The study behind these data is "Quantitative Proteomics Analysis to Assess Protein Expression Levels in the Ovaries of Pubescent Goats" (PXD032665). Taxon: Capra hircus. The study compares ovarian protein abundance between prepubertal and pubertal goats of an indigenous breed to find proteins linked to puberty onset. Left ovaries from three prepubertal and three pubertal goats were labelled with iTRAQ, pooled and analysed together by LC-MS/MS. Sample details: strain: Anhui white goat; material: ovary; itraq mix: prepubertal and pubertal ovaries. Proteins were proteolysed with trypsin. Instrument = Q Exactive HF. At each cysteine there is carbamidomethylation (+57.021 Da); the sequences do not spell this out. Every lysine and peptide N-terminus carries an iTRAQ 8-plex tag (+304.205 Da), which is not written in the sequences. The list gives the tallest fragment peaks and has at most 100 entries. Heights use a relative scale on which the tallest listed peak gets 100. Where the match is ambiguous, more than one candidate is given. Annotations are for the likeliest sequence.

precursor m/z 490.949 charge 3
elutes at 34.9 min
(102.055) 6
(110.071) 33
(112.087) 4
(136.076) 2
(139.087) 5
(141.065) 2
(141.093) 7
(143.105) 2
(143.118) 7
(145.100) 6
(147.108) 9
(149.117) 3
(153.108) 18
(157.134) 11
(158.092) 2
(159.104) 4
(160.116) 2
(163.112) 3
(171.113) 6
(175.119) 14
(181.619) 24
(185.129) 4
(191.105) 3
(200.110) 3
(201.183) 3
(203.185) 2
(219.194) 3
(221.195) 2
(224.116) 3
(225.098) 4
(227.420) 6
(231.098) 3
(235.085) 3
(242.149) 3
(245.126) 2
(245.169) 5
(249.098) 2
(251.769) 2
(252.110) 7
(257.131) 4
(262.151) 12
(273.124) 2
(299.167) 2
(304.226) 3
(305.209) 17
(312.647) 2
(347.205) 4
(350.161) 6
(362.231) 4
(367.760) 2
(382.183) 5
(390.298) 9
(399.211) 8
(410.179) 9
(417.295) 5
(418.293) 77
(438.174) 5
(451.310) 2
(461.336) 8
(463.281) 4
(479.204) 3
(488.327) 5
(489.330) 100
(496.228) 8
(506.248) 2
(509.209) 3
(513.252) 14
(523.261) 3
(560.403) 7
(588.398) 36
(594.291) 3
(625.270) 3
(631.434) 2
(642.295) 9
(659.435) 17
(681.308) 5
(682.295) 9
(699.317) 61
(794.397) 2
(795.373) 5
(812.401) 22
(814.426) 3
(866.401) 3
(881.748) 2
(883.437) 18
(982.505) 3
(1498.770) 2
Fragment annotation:
489.330,b(2)
418.293,b(1)
699.317,y(6)
588.398,b(3)
110.071,immonium H
812.401,y(7)
883.437,y(8)
659.435,b(4)
513.252,y(4)
175.119,y(1)
262.151,y(2)
157.134,int(AL-28)
390.298,a(1)
642.295,y(5)
682.295,y(6)-17
461.336,a(2)
399.211,y(3)
496.228,y(4)-17
560.403,a(3)
143.118,int(AV-28)
252.110,int(NH)
350.161,y(6)^2
171.113,int(AV)
102.055,immonium E
681.308,y(6)-18
382.183,y(3)-17
795.373,y(7)-17
438.174,int(GENH)
112.087,immonium R-17
185.129,int(AL)
257.131,y(4)^2
225.098,int(HS)
625.270,y(5)-17
982.505,y(9)
191.105,y(3)-18^2
224.116,int(NH-28)
242.149,int(AVA)
866.401,y(8)-17
200.110,y(3)^2
312.647,y(5)-18^2
794.397,y(7)-18
245.126,y(2)-17
158.092,y(1)-17
Candidates, best first: {"IAVALGENHSR": "99%"}
Elemental formula: C56[13C]7H107N20[15N]O19
Intensity explained: 74%
Backbone bonds with an ion: 10 of 10
Protein's organism: Capra hircus
Order taken from the database: none